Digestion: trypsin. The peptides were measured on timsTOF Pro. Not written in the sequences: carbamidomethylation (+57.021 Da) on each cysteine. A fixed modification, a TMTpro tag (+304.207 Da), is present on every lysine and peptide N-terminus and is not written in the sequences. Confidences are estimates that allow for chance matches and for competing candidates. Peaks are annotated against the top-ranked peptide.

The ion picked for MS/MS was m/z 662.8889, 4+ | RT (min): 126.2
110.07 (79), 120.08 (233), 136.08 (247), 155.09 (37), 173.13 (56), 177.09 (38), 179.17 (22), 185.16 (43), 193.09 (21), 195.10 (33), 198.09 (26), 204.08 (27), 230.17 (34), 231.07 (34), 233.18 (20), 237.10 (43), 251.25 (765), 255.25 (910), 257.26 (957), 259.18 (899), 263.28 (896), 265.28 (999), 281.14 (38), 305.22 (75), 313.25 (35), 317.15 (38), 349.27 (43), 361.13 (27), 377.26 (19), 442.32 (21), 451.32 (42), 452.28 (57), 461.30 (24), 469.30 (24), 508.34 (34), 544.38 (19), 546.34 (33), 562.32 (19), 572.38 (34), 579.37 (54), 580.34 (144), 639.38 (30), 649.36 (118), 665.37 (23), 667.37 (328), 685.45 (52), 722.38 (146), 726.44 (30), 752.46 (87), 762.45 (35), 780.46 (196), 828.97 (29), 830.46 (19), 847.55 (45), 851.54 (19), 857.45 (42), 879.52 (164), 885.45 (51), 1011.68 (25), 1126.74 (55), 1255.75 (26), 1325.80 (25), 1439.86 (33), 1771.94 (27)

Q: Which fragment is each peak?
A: y1 +K (451.32); y2^2 +K (442.32); y3 +Q (1011.68); y5 +ED (1255.75); y7 +AL (1439.86); y9^2 +GC (828.97); b1 +F (452.28); b2 +Q (580.34); b3 +S (667.37); b4 +I (780.46); b5 +V (879.52); b3-H2O (649.36); b4-H2O (762.45); a3 (639.38); a4 (752.46); Imm-F (120.08); whole tag (305.22)

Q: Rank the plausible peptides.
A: FQSIVIGCALEDQKK
Estimated confidence: 99%
Probably co-isolated: SLCGYQTFFAGK/3 at m/z 663.02, with y2 (508.34); y3 (579.37); b4 (722.38); y4 (726.44); b5 (885.45)